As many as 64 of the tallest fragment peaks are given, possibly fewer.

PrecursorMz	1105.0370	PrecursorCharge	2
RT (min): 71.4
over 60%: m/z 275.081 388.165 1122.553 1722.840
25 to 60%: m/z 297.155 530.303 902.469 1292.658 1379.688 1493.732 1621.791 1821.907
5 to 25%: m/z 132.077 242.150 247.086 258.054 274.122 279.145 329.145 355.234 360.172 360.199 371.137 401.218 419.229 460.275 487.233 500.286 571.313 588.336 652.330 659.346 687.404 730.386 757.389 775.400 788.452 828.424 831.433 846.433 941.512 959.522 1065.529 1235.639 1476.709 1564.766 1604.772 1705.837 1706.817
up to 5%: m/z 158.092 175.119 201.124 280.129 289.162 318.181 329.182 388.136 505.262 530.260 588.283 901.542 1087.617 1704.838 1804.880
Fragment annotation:
158.092,y1-NH3
175.119,y1
201.124,internal-VT
242.150,internal-GLA
247.086,a2
258.054,b2-NH3
274.122,internal-C[+57.0215]I
275.081,b2
289.162,y2
329.182,internal-VTGA
360.172,a3
360.199,y3
371.137,b3-NH3
388.165,b3
487.233,b4
530.303,y5
588.283,b5
659.346,y6
730.386,y7
831.433,y8
902.469,y9
1065.529,y10
1122.553,y11
1235.639,y12
1292.658,y13
1379.688,y14
1476.709,y15-NH3
1493.732,y15
1564.766,y16
1604.772,y17-NH3
1621.791,y17
1704.838,y18-H2O
1722.840,y18
1804.880,y19-NH3
1821.907,y19
Top hit: NC[+57.0215]IVTGANSGIGYATAEGLANR
Probability: 99%
Alternative assignments: -
Error: +0.1 ppm
Intensity explained: 73%
Cleavages seen: 19 of 21
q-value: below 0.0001
Protein match: Dehydrogenase/reductase SDR family member 12 (KK1_016544, A0A151T4P7)
Order taken from the database: N1-C2, G18-L19

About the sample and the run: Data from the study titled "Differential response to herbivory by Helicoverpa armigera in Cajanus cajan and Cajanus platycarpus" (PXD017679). Sampled organism(s): Cajanus cajan. Leaf proteomes of pod borer susceptible Cajanus cajan and resistant wild relative Cajanus platycarpus are compared after Helicoverpa armigera herbivory. The design likely includes control and herbivore-fed leaves at time points such as 96 h. Sample conditions: material: leaf. Digestion protease: trypsin. Data acquired on Q Exactive HF.